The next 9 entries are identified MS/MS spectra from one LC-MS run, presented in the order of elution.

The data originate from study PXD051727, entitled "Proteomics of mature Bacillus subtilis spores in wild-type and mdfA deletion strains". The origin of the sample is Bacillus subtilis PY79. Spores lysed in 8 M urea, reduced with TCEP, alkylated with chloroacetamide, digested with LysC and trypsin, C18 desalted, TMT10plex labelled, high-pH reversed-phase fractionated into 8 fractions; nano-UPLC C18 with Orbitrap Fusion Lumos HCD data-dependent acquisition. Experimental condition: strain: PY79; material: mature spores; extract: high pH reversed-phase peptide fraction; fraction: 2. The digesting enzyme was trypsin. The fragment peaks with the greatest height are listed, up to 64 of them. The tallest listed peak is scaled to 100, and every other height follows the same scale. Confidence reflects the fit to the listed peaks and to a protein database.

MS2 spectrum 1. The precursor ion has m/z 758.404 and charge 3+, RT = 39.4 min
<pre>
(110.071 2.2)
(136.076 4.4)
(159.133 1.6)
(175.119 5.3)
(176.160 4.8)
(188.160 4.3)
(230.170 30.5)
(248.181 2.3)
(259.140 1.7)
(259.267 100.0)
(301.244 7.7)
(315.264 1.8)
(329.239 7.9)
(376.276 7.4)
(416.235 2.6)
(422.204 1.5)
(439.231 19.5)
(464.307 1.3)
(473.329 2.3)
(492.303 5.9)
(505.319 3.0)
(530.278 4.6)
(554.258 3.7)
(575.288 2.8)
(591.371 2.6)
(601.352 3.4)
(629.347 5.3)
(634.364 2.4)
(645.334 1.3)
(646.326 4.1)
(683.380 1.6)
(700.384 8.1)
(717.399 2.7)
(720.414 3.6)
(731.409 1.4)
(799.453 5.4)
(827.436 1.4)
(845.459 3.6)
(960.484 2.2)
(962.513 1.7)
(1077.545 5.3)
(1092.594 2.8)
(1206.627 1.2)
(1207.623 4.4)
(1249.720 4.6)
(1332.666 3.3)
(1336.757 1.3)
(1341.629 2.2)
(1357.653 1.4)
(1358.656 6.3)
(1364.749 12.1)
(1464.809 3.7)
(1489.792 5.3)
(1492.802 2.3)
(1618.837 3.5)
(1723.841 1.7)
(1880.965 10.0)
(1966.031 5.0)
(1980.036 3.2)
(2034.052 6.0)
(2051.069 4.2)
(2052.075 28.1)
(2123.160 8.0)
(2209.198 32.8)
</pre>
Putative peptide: [+229.1629]-VYVEGK[+229.1629]DDQM[+15.9949]EEK[+229.1629] (prob. 0.90)
Formula: C90[13C]12H164N19[15N]3O33S
Share of listed intensity explained: 29%
From protein: DNA topoisomerase 1 (topA, P39814)
Order not fixed by the main ion series: G5-D7
Fragment ions: 136.076: immonium Y, 230.170: tag ion, 301.244: a1, 329.239: b1, 376.276: y1, 464.307: a2, 492.303: b2, 505.319: y2, 591.371: b3, 634.364: y3, 717.399: y4-CH4SO, 720.414: b4, 845.459: y5-CH4SO, 960.484: y6-CH4SO, 1249.720: b7, 1336.757: a8, 1364.749: b8, 1464.809: a9, 1489.792: y9-CH4SO, 1492.802: b9, 1618.837: y10-CH4SO, 1880.965: y12-CH4SO
Apparently also in the isolation window: [+229.1629]-GENVAVYNYTR, charge 2, m/z 757.90; its peaks: 175.119: y1, 416.235: b2, 439.231: y3, 530.278: b3, 629.347: b4, 700.384: b5, 799.453: b6, 962.513: b7

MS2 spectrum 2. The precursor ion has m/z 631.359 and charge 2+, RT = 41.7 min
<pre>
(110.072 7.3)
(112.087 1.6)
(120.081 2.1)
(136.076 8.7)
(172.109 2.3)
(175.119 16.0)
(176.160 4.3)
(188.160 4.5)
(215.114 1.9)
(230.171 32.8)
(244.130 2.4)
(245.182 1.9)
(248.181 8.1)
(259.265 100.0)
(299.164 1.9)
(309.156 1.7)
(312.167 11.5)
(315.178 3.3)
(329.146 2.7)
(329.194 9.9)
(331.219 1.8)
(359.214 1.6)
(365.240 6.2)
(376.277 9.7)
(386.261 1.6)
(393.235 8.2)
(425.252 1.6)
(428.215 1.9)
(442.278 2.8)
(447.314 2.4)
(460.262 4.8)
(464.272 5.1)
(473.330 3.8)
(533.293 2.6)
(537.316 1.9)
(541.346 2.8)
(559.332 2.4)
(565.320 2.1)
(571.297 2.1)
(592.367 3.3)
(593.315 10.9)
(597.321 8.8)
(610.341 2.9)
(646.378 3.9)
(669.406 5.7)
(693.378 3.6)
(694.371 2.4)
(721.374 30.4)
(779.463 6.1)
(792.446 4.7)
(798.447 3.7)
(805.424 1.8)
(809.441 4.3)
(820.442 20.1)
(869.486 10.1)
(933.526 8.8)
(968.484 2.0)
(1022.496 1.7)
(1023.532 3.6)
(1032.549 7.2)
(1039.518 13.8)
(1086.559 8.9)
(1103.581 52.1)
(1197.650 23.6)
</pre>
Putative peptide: [+229.1629]-YAEQVLPGR (prob. 0.99)
Formula: C54[13C]4H93N14[15N]O16
Share of listed intensity explained: 40%
From protein: Prephenate dehydrogenase (tyrA, A3F3G2)
Order not fixed by the main ion series: P7-G8
Fragment ions: 112.087: immonium R-NH3, 136.076: immonium Y, 175.119: y1, 215.114: y2-NH3, 230.171: tag ion, 312.167: y3-NH3, 329.146: int(AEQ), 329.194: y3, 365.240: a1, 393.235: b1, 425.252: y4-NH3, 428.215: int(AEQV), 442.278: y4, 464.272: b2, 541.346: y5, 565.320: a3, 593.315: b3, 669.406: y6, 693.378: a4, 721.374: b4, 792.446: a5, 798.447: y7, 820.442: b5, 869.486: y8, 933.526: b6

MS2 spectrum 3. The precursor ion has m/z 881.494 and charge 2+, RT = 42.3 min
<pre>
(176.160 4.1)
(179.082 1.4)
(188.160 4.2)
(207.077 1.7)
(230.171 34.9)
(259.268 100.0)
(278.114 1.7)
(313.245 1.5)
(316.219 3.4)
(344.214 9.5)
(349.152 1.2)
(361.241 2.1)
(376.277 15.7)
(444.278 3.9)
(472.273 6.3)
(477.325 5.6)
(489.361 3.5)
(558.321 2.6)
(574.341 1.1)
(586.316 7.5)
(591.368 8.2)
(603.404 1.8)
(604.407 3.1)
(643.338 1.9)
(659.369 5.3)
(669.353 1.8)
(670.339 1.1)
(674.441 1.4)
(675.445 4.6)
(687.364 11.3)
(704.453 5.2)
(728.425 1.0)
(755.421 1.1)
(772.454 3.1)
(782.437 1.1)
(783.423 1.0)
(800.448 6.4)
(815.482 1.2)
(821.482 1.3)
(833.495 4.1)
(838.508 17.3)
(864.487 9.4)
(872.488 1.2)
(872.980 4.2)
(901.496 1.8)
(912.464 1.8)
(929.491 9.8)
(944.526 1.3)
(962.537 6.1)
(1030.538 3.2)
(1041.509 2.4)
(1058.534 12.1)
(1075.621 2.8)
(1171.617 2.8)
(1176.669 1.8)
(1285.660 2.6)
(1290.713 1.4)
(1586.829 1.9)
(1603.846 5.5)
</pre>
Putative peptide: [+229.1629]-NQNTIEEINTK[+229.1629] (prob. 0.99)
Formula: C69[13C]8H130N18[15N]2O26
Share of listed intensity explained: 53%
From protein: Lipoate-protein ligase LplJ (lplJ, O07608)
Order not fixed by the main ion series: none
Fragment ions: 230.171: tag ion, 316.219: a1, 344.214: b1, 376.277: y1, 444.278: a2, 472.273: b2, 477.325: y2, 558.321: a3, 574.341: y3-NH3, 586.316: b3, 591.368: y3, 659.369: a4, 669.353: b4-H2O, 670.339: b4-NH3, 687.364: b4, 704.453: y4, 772.454: a5, 782.437: b5-H2O, 783.423: b5-NH3, 800.448: b5, 815.482: y5-H2O, 833.495: y5, 872.488: precursor-H2O 2+, 872.980: precursor-NH3 2+, 901.496: a6, 912.464: b6-NH3, 929.491: b6, 944.526: y6-H2O, 962.537: y6, 1030.538: a7, 1041.509: b7-NH3, 1058.534: b7, 1075.621: y7, 1171.617: b8, 1176.669: y8, 1285.660: b9, 1290.713: y9

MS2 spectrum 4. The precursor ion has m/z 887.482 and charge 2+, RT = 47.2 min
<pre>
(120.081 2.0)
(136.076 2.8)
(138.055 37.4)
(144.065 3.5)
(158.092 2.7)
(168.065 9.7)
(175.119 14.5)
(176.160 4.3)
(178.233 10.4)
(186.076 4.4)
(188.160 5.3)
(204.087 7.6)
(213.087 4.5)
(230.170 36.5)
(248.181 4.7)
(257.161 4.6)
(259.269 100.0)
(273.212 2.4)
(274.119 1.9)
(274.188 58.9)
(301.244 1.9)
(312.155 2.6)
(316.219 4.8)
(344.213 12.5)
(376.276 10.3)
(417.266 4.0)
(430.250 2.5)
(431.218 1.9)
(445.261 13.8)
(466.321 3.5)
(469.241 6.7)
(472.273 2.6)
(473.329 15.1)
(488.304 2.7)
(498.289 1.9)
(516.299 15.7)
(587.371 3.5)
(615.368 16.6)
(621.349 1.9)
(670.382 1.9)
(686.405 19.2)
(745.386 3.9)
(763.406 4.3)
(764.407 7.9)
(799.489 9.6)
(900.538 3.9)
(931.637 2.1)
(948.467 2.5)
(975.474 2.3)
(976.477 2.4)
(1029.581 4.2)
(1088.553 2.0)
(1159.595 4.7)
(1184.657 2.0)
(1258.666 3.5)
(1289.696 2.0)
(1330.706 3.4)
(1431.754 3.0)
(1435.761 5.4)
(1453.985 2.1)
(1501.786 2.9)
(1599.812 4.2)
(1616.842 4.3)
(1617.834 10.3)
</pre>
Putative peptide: [+229.1629]-NTAVALTETASPDVR (prob. 0.99)
Formula: C72[13C]4H129N20[15N]O27
Share of listed intensity explained: 46%
From protein: Spore coat protein F-like protein YraF (yraF, O07949)
Order not fixed by the main ion series: T9-D13
Fragment ions: 158.092: y1-NH3, 175.119: y1, 230.170: tag ion, 257.161: y2-NH3, 274.188: y2, 312.155: int(PDV), 316.219: a1, 344.213: b1, 417.266: a2, 445.261: b2, 469.241: y4-NH3, 488.304: a3, 498.289: b3-H2O, 516.299: b3, 587.371: a4, 615.368: b4, 686.405: b5, 745.386: y7, 799.489: b6, 900.538: b7, 975.474: y9, 976.477: y9 13C, 1029.581: b8, 1088.553: y10, 1159.595: y11, 1258.666: y12

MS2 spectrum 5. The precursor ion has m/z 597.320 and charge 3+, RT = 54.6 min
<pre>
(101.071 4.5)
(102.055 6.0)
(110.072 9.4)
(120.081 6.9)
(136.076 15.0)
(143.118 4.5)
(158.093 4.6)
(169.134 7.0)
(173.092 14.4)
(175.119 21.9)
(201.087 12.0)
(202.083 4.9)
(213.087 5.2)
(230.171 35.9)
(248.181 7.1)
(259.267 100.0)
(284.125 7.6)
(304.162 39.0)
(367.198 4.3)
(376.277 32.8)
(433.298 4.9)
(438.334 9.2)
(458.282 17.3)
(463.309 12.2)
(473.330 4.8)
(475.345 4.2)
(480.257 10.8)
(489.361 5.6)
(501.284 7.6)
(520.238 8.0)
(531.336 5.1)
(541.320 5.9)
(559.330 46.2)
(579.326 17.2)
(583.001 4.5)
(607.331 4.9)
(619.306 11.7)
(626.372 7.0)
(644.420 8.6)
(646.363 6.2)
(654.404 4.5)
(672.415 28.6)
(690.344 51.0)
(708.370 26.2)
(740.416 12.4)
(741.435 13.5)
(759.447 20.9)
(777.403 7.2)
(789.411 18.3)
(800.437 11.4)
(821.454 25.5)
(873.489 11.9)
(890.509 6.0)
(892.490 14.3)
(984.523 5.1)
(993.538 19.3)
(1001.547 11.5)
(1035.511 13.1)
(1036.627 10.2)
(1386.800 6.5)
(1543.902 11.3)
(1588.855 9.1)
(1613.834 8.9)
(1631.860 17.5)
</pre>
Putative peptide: [+229.1629]-LDTISNQVAVTDER (prob. 0.99)
Formula: C72[13C]4H129N20[15N]O28
Share of listed intensity explained: 42%
From protein: Probable amino-acid-binding protein YxeM (yxeM, P54952)
Order not fixed by the main ion series: L1-D2, T11-D12
Fragment ions: 101.071: immonium Q, 102.055: immonium E, 158.093: y1-NH3, 175.119: y1, 230.171: tag ion, 304.162: y2, 458.282: b2, 520.238: y4, 531.336: a3, 541.320: b3-H2O, 559.330: b3, 619.306: y5, 644.420: a4, 654.404: b4-H2O, 672.415: b4, 690.344: y6, 741.435: b5-H2O, 759.447: b5, 789.411: y7, 873.489: b6, 984.523: b7-NH3, 1001.547: b7

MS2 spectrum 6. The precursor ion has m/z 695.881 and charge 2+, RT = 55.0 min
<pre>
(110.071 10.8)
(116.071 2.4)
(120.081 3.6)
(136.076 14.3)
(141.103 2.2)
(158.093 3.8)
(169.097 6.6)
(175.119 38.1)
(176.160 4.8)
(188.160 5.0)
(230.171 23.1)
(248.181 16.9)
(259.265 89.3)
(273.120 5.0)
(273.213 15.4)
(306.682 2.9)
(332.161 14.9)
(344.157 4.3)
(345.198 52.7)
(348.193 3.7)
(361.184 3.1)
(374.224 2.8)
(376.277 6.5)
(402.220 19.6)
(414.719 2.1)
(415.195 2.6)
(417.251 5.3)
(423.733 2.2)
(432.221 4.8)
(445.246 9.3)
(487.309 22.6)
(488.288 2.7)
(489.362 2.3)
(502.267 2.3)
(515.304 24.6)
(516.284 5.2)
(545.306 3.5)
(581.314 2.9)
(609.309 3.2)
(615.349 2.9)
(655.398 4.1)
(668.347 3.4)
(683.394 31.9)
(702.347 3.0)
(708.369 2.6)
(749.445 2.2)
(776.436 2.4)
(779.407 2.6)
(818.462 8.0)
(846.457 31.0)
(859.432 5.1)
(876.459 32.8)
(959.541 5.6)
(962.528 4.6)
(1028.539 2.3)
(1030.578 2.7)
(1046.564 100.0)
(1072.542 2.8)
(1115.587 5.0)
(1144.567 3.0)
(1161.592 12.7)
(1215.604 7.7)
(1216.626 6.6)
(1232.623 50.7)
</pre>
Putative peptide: [+229.1629]-DGIPAYLAADR (prob. 0.99)
Formula: C59[13C]4H100N15[15N]O19
Share of listed intensity explained: 63%
From protein: Leucine dehydrogenase (yqiT, P54531)
Order not fixed by the main ion series: A9-D10
Fragment ions: 136.076: immonium Y, 141.103: int(PA-CO), 158.093: y1-NH3, 169.097: int(PA), 175.119: y1, 230.171: tag ion, 273.120: y2-NH3, 332.161: int(PAY), 344.157: y3-NH3, 345.198: b1, 348.193: int(AYL), 361.184: y3, 374.224: a2, 402.220: b2, 415.195: y4-NH3, 432.221: y4, 445.246: int(IPAY), 487.309: a3, 515.304: b3, 516.284: int(PAYLA), 545.306: y5, 655.398: a5, 683.394: b5, 708.369: y6, 779.407: y7, 818.462: a6, 846.457: b6, 859.432: y8-NH3, 876.459: y8, 959.541: b7, 1030.578: b8, 1046.564: y10

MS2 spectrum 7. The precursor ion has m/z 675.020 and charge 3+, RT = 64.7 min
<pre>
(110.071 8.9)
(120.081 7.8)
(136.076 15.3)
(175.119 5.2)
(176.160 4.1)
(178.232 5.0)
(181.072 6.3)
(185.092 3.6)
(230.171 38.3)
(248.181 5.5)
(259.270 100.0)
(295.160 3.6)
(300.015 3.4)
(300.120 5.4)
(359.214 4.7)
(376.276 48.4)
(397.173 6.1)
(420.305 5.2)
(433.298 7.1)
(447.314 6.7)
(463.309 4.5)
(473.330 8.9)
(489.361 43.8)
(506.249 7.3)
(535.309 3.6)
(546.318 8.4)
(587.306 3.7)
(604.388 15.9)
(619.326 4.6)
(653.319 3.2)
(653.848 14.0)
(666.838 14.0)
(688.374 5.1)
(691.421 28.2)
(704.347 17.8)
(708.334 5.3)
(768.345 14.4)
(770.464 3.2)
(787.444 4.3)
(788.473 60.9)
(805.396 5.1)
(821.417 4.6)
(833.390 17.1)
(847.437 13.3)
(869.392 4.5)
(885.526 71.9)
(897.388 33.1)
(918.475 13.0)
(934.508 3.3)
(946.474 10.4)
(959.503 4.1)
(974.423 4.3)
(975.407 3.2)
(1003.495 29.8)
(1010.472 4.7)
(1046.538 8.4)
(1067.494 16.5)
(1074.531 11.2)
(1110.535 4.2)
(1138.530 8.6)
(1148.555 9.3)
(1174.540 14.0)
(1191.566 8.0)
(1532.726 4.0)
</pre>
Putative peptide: [+229.1629]-EM[+15.9949]FDELGAPPSDIK[+229.1629] (prob. 0.99)
Formula: C84[13C]8H145N17[15N]2O29S
Share of listed intensity explained: 60%
From protein: 2-oxoglutarate dehydrogenase E1 component (odhA, P23129)
Order not fixed by the main ion series: none
Fragment ions: 120.081: immonium F, 185.092: int(PS), 230.171: tag ion, 300.120: int(PSD), 359.214: b1, 376.276: y1, 397.173: int(PPSD), 489.361: y2, 506.249: b2, 604.388: y3, 653.319: b3, 691.421: y4, 704.347: b4-CH4SO, 768.345: b4, 770.464: y5-H2O, 788.473: y5, 833.390: b5-CH4SO, 869.392: a5, 885.526: y6, 897.388: b5, 946.474: b6-CH4SO, 1003.495: b7-CH4SO, 1010.472: b6, 1067.494: b7, 1074.531: b8-CH4SO, 1110.535: a8, 1138.530: b8

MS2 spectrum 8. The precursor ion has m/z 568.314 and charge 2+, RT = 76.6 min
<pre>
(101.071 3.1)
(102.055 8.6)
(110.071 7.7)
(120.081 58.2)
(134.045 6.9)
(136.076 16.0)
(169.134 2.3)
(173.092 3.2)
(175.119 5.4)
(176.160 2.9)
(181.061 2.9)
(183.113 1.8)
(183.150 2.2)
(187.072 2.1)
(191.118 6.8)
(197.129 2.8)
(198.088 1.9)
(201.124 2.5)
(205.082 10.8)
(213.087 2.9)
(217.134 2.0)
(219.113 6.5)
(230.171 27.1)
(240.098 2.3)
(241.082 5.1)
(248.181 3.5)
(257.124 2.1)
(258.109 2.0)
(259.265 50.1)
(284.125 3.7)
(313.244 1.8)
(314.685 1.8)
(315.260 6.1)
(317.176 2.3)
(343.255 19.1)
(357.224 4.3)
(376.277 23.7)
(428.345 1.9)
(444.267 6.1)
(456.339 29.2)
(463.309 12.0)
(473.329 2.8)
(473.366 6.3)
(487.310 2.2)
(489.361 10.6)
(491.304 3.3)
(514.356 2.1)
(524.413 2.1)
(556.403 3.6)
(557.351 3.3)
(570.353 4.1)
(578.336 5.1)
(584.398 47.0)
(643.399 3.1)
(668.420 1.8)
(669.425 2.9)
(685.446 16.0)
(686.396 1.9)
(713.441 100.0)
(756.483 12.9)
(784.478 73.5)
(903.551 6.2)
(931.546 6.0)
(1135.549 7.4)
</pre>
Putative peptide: [+229.1629]-LLQEAFAD (prob. 0.99)
Formula: C49[13C]4H83N10[15N]O16
Share of listed intensity explained: 66%
From protein: Uncharacterized protein YwcH (ywcH, P39606)
Order not fixed by the main ion series: none
Fragment ions: 101.071: immonium Q, 102.055: immonium E, 120.081: immonium F, 134.045: y1, 187.072: y2-H2O, 191.118: int(AF-CO), 205.082: y2, 219.113: int(AF), 230.171: tag ion, 240.098: int(QE-H2O), 258.109: int(QE), 315.260: a1, 343.255: b1, 428.345: a2, 456.339: b2, 556.403: a3, 584.398: b3, 685.446: a4, 713.441: b4, 756.483: a5, 784.478: b5, 903.551: a6, 931.546: b6

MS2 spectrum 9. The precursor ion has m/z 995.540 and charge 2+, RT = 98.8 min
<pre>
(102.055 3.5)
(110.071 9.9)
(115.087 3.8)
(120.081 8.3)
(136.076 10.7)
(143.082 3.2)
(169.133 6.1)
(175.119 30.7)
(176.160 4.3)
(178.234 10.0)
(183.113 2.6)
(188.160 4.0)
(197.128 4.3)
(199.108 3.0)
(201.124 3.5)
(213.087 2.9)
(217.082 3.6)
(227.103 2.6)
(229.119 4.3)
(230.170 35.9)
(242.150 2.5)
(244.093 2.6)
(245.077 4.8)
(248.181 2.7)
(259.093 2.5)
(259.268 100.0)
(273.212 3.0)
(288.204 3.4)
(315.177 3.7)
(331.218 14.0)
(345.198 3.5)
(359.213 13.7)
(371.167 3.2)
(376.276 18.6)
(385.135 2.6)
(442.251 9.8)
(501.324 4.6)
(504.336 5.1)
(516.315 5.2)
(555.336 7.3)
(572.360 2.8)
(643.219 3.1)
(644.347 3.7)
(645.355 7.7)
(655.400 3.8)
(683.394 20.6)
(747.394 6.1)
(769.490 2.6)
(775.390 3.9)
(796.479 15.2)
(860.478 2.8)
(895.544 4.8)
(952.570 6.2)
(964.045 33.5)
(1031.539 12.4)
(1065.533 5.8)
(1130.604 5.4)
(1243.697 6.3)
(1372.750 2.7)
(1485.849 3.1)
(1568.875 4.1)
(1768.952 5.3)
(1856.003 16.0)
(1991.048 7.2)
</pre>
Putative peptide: [+229.1629]-EM[+15.9949]LQLVGLSEELLDR (prob. 0.99)
Formula: C83[13C]4H149N20[15N]O29S
Share of listed intensity explained: 37%
From protein: Energy-coupling factor transporter ATP-binding protein EcfA2 (ecfAB, P70970)
Order not fixed by the main ion series: M2-Q4, G7-E10, L12-D14
Fragment ions: 102.055: immonium E, 175.119: y1, 230.170: tag ion, 331.218: a1, 359.213: b1, 442.251: b2-CH4SO, 516.315: y4, 555.336: b3-CH4SO, 645.355: y5, 683.394: b4-CH4SO, 747.394: b4, 796.479: b5-CH4SO, 860.478: b5, 895.544: b6-CH4SO, 952.570: b7-CH4SO, 1031.539: y9, 1130.604: y10, 1243.697: y11